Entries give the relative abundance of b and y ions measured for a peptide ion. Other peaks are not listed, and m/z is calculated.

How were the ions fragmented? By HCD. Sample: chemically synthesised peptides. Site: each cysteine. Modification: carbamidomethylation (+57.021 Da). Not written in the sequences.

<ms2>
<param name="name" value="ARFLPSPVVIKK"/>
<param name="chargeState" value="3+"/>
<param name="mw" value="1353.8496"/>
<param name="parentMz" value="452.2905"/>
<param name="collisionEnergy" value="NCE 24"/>
<mz_values>147.11 244.18 244.65 275.21 293.18 336.70 342.24 375.21 385.22 388.29 434.29 487.36 488.30 586.43 672.38 683.48 770.51 867.57 868.50 967.57 1080.66</mz_values>
<intensity_values>84 45 39 77 299 248 999 24 158 109 94 482 558 251 938 667 102 56 95 30 29</intensity_values>
<ann>"y1+" "y4++" "b4++" "y2+" "b5++" "b6++" "y6++" "b3+" "b7++" "y3+" "y8++" "y4+" "b4+" "y5+" "b6+" "y6+" "y7+" "y8+" "b8+" "b9+" "b10+"</ann>
</ms2>

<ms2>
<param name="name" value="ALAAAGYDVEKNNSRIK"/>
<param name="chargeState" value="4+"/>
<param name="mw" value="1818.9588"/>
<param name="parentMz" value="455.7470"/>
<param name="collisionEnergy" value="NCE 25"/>
<mz_values>147.11 185.13 256.17 260.20 309.19 327.20 330.19 363.21 366.21 398.24 401.55 416.30 430.26 455.26 455.91 474.92 494.78 498.60 503.33 522.27 544.31 545.95 583.65 601.83 617.37 683.36 711.87 731.42 733.35 747.39 782.91 818.43 859.51 988.55</mz_values>
<intensity_values>20 476 113 9 6 31 4 13 8 8 10 4 29 12 95 129 64 443 14 283 114 240 7 302 11 189 756 27 27 999 186 17 17 13</intensity_values>
<ann>"y1+" "b2+" "b3+" "y2+" "y5++" "b4+" "y8+++" "y9+++" "y6++" "b5+" "y10+++" "y3+" "y7++" "b6+" "y11+++" "y12+++" "y8++" "y13+++" "y4+" "y14+++" "y9++" "y15+++" "y16+++" "y10++" "y5+" "y11++" "y12++" "y6+" "b8+" "y13++" "y14++" "y15++" "y7+" "y8+"</ann>
</ms2>

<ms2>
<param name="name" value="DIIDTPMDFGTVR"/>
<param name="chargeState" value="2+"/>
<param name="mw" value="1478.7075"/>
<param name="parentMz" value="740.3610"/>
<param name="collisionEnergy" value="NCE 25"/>
<mz_values>175.12 229.12 274.19 342.20 432.26 457.23 461.73 512.25 558.28 579.32 626.31 694.35 825.39 922.45 1023.49 1138.52 1251.60</mz_values>
<intensity_values>28 494 16 121 61 95 141 99 180 73 36 38 48 999 258 533 152</intensity_values>
<ann>"y1+" "b2+" "y2+" "b3+" "y4+" "b4+" "y8++" "y9++" "b5+" "y5+" "y11++" "y6+" "y7+" "y8+" "y9+" "y10+" "y11+"</ann>
</ms2>

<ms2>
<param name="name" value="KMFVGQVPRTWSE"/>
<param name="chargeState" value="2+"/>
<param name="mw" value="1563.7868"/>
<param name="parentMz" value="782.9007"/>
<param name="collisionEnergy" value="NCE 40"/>
<mz_values>148.06 235.09 260.14 407.21 421.17 506.28 522.22 678.32 691.36 775.37 790.43 874.44 1002.50 1059.52 1158.59 1305.66</mz_values>
<intensity_values>199 96 336 260 26 96 22 47 44 748 37 233 135 999 474 192</intensity_values>
<ann>"y1+" "y2+" "b2+" "b3+" "y3+" "b4+" "y4+" "y5+" "b6+" "y6+" "b7+" "y7+" "y8+" "y9+" "y10+" "y11+"</ann>
</ms2>

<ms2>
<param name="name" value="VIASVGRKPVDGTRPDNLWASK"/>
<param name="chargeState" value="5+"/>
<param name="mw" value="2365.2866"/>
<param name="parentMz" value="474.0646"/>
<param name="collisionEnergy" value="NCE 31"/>
<mz_values>147.11 213.16 234.14 305.18 417.21 465.74 491.26 519.27 588.32 594.31 622.82 633.01 666.03 680.34 695.04 718.39 718.72 833.42</mz_values>
<intensity_values>834 231 355 232 90 228 161 135 122 247 319 407 413 391 999 125 599 118</intensity_values>
<ann>"y1+" "b2+" "y2+" "y3+" "y7++" "y8++" "y4+" "y14+++" "b17+++" "y10++" "y11++" "y17+++" "y18+++" "y12++" "y19+++" "y6+" "y20+++" "y7+"</ann>
</ms2>

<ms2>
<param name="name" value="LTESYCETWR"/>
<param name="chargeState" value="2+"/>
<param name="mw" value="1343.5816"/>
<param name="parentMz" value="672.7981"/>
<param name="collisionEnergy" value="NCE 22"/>
<mz_values>175.12 215.14 344.18 361.20 376.16 431.21 457.69 462.25 501.21 565.73 591.29 594.28 616.26 751.32 754.31 883.35 914.38 984.40 1001.41 1130.46 1170.48 1231.50</mz_values>
<intensity_values>137 701 123 176 44 158 80 243 33 391 278 71 435 753 28 28 473 38 944 999 16 199</intensity_values>
<ann>"y1+" "b2+" "b3+" "y2+" "y5++" "b4+" "y6++" "y3+" "y7++" "y8++" "y4+" "b5+" "y9++" "y5+" "b6+" "b7+" "y6+" "b8+" "y7+" "y8+" "b9+" "y9+"</ann>
</ms2>

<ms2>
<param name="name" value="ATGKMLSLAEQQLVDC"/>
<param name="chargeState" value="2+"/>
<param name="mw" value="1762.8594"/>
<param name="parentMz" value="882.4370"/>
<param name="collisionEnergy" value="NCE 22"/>
<mz_values>179.05 294.08 393.14 506.23 629.83 686.37 735.90 762.35 793.42 802.45 962.42 1002.53 1258.65 1470.80</mz_values>
<intensity_values>892 569 319 200 555 999 828 235 518 530 327 269 200 185</intensity_values>
<ann>"y1+" "y2+" "y3+" "y4+" "b12++" "b13++" "b14++" "y6+" "b15++" "b8+" "y8+" "b10+" "b12+" "b14+"</ann>
</ms2>

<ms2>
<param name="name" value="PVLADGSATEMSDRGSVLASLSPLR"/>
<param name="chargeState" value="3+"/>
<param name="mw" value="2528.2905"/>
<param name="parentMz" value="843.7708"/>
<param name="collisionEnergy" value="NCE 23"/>
<mz_values>175.12 197.13 310.21 381.25 385.26 472.29 496.28 585.37 628.38 640.33 672.40 711.37 729.41 794.93 812.41 859.45 893.94 909.97 929.45 945.49 989.01 1017.52 1029.51 1073.03 1075.03 1110.55 1167.09 1216.63</mz_values>
<intensity_values>66 519 322 156 65 64 259 52 64 50 48 41 89 72 79 84 73 97 107 188 142 490 56 62 529 721 999 135</intensity_values>
<ann>"y1+" "b2+" "b3+" "b4+" "y3+" "y4+" "b5+" "y5+" "y12++" "b7+" "y6+" "b8+" "y14++" "y15++" "b9+" "y16++" "b18++" "y17++" "b19++" "y18++" "y19++" "y20++" "b21++" "b22++" "y21++" "y22++" "y23++" "y24++"</ann>
</ms2>

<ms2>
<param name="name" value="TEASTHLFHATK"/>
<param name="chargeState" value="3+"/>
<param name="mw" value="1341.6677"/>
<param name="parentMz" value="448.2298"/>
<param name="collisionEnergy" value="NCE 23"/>
<mz_values>147.11 231.10 248.16 302.13 314.14 319.20 358.71 427.24 444.22 456.26 477.76 521.28 556.80 598.79 603.32 621.32 716.41</mz_values>
<intensity_values>24 240 10 14 14 13 11 35 30 14 27 103 999 12 31 184 21</intensity_values>
<ann>"y1+" "b2+" "y2+" "b3+" "b6++" "y3+" "y6++" "y7++" "b8++" "y4+" "y8++" "y9++" "y10++" "b11++" "y5+" "y11++" "y6+"</ann>
</ms2>

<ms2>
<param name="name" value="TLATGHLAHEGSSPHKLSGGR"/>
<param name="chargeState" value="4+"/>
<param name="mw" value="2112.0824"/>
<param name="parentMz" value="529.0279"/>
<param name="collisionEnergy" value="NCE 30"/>
<mz_values>175.12 215.14 286.18 376.19 426.25 489.28 541.79 557.29 576.30 606.31 609.98 627.99 633.66 671.35 674.84 710.36 766.90</mz_values>
<intensity_values>19 173 23 16 32 66 56 61 124 50 235 156 999 52 65 50 43</intensity_values>
<ann>"y1+" "b2+" "b3+" "y4+" "y8++" "y5+" "y11++" "y16+++" "y17+++" "y12++" "y18+++" "b19+++" "y19+++" "y20+++" "y13++" "y14++" "y15++"</ann>
</ms2>